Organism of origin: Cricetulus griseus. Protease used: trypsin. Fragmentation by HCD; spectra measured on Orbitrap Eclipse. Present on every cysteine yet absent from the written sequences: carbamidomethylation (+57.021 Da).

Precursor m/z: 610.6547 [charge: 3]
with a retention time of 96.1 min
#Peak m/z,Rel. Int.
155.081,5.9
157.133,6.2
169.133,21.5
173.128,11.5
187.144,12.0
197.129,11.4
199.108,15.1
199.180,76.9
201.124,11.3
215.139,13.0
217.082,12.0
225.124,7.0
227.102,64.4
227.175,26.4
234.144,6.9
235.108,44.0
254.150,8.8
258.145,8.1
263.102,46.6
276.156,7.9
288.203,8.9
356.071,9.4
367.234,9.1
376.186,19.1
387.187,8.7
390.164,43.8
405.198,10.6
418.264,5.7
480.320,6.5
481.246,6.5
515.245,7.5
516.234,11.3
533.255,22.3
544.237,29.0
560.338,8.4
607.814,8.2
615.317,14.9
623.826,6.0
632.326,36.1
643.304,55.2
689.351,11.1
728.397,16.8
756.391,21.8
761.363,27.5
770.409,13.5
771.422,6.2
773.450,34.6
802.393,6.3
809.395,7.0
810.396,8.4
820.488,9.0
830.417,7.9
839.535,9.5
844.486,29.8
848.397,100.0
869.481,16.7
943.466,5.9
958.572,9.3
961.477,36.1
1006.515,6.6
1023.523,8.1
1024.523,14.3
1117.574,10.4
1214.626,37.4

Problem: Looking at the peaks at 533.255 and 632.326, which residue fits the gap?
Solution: Observed difference: 99.071. Matching residue: valine (V). Residue mass: 99.068.

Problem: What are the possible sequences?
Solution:
  LLPEYPGVLSEVQEEK (prob. 99%)

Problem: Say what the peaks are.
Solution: 155.081 = internal PG; 173.128 = internal LS-CO; 199.108 = internal PE-CO; 199.180 = a2; 201.124 = internal LS; 217.082 = internal SE; 227.102 = internal PE; 227.175 = b2; 254.150 = internal PGV; 258.145 = y2-H2O; 276.156 = y2; 367.234 = internal PGVL; 387.187 = y3-H2O; 390.164 = internal PEY; 405.198 = y3; 481.246 = y8 2+; 515.245 = y4-H2O; 516.234 = y4-NH3; 533.255 = y4; 544.237 = internal PEYPG; 607.814 = y11 2+; 632.326 = y5; 643.304 = internal PEYPGV; 689.351 = y12 2+; 761.363 = y6; 770.409 = b7; 802.393 = y14 2+; 848.397 = y7; 869.481 = b8; 943.466 = y8-H2O; 961.477 = y8; 1117.574 = y10; 1214.626 = y11
Further peaks fit a co-eluting peptide: DFLAGGVAAAISK [z=2] - 234.144 = y2; 263.102 = b2; 376.186 = b3; 418.264 = y4; 560.338 = y6; 773.450 = y9; 844.486 = y10